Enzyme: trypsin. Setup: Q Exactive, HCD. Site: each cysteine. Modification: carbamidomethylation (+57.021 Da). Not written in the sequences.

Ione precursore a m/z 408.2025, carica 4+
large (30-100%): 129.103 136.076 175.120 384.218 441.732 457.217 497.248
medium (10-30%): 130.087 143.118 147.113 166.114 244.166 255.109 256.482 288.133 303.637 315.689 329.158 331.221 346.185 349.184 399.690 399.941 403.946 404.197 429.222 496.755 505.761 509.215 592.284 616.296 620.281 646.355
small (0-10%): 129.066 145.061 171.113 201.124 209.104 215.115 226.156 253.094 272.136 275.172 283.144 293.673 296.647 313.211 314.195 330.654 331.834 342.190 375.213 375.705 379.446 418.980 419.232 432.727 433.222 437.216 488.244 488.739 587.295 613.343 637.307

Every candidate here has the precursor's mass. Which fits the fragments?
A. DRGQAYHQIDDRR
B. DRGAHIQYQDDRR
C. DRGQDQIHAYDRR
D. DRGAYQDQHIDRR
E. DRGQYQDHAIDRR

Answer E: DRGQYQDHAIDRR. Number of matched b and y ions: 7 for A, 5 for B, 7 for C, 5 for D and 13 for E.

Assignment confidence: near certain, 99%
Fragment ions:
- imm Y, 136.076
- y2++, 166.114
- y1, 175.120
- internal HA, 209.104
- y3-NH3++, 215.115
- internal DH, 253.094
- b2-NH3, 255.109
- y6+++, 256.482
- b2, 272.136
- y2-H2O, 313.211
- y2-NH3, 314.195
- y5++, 315.689
- b3, 329.158
- y2, 331.221
- internal RGQ, 342.190
- y6-H2O++, 375.213
- y6-NH3++, 375.705
- y12++++, 379.446
- y6++, 384.218
- precursor-NH3++++, 403.946
- precursor-NH3++++ isotope, 404.197
- y3-NH3, 429.222
- y7-H2O++, 432.727
- y7-NH3++, 433.222
- internal DHAI, 437.216
- y7++, 441.732
- b4, 457.217
- y8-H2O++, 496.755
- y8-NH3++, 497.248
- y8++, 505.761
- y9++, 587.295
- a5, 592.284
- y5-NH3, 613.343
- b5, 620.281